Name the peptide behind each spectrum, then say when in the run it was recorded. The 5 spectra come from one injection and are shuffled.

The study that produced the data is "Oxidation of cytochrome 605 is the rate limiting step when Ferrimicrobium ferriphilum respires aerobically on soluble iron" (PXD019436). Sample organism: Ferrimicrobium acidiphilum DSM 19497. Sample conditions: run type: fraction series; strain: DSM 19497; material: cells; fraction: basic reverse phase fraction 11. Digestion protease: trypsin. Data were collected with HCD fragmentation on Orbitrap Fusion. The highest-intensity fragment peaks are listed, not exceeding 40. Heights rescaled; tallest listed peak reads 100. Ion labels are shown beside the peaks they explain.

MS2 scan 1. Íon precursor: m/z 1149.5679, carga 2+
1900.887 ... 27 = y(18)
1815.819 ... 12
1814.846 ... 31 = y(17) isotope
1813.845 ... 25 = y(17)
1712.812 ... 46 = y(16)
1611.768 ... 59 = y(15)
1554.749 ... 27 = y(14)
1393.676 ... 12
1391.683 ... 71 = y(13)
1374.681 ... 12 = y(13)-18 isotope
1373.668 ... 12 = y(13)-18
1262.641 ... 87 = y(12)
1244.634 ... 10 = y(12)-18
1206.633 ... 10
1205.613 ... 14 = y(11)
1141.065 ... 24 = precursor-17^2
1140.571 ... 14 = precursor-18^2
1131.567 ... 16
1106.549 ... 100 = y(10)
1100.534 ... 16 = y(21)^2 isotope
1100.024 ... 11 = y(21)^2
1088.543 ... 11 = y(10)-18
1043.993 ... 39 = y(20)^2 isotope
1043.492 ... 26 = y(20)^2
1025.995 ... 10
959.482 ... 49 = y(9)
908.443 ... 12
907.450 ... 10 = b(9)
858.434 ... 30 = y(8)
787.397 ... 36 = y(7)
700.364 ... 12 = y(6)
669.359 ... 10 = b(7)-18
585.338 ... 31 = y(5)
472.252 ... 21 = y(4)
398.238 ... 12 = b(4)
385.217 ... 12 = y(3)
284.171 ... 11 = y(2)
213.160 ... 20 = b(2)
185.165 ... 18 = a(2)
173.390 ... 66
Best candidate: VLGQSTTGYQ[Deamidated]GVFTASDLSTHK
Posterior probability: 99%
RT: 31.5 min

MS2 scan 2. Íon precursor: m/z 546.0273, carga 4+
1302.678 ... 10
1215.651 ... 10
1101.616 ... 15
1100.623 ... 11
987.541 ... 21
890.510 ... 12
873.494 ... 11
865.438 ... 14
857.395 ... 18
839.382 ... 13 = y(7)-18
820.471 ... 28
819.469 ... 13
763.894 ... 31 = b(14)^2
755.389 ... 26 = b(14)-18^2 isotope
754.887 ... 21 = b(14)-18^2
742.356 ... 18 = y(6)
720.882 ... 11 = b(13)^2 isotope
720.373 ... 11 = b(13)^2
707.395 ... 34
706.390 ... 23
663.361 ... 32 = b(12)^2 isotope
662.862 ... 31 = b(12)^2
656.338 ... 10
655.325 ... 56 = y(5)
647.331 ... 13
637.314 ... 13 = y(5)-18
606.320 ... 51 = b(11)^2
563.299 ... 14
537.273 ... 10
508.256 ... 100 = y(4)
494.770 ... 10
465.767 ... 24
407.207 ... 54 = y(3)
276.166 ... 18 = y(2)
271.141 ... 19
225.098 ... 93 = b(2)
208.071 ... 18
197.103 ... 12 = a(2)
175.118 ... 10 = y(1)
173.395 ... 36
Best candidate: SHPIVQGQHININ[Deamidated]SFTMTR
Posterior probability: 98%
RT: 27.9 min

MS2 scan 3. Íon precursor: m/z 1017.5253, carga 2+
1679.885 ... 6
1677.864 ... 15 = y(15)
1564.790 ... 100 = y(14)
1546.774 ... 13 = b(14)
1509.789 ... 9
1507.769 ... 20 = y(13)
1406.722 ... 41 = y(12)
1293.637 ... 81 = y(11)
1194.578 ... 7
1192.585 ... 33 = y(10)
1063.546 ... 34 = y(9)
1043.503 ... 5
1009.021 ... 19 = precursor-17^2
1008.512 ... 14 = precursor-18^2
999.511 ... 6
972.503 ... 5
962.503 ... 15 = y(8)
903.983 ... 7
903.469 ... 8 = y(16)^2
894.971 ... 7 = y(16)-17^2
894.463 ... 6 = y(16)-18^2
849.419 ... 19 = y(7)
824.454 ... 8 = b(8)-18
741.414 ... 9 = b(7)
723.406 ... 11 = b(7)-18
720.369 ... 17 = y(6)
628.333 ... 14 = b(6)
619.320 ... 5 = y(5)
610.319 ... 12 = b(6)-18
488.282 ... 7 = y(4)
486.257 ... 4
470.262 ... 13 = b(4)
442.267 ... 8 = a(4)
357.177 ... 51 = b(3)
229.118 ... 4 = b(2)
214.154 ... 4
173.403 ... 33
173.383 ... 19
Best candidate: LN[Deamidated]QIGTLTETLETMELAR
Posterior probability: 95%
RT: 45.9 min

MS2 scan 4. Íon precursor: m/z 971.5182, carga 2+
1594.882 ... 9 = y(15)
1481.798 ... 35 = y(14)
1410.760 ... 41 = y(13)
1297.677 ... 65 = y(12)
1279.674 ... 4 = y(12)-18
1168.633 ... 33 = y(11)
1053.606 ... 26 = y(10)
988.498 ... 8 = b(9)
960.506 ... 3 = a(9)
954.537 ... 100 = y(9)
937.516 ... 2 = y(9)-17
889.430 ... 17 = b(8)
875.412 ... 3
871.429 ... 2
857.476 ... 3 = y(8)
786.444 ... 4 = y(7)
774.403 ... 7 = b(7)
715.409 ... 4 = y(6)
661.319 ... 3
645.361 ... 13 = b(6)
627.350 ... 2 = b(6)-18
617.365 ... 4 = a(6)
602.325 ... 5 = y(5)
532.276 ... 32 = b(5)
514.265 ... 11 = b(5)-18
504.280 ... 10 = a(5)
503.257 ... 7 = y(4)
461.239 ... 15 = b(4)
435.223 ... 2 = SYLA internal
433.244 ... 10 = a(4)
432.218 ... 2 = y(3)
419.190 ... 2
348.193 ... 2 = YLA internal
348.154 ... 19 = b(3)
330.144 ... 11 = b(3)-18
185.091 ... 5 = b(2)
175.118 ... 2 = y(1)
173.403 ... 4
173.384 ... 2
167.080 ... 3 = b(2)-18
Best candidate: PSYLAIEDVPAALVAQER
Posterior probability: 99%
RT: 40.5 min

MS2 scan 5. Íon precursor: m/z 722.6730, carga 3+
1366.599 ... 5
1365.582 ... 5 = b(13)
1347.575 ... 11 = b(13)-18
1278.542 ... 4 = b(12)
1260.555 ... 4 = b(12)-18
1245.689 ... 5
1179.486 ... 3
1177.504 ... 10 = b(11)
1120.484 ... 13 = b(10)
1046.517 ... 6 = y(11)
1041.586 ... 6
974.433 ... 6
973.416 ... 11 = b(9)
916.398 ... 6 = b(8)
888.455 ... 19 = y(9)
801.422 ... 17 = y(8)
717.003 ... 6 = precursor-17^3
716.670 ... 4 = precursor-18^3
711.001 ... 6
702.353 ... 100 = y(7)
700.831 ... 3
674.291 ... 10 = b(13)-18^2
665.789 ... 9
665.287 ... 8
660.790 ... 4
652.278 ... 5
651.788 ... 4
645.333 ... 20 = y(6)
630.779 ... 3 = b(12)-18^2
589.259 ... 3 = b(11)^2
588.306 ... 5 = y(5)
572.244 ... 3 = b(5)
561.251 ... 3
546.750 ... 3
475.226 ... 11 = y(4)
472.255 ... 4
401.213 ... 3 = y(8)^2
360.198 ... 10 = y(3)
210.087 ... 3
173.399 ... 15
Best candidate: VN[Deamidated]GYHGTWGFGTSVGGIDANR
Posterior probability: 95%
RT: 32.3 min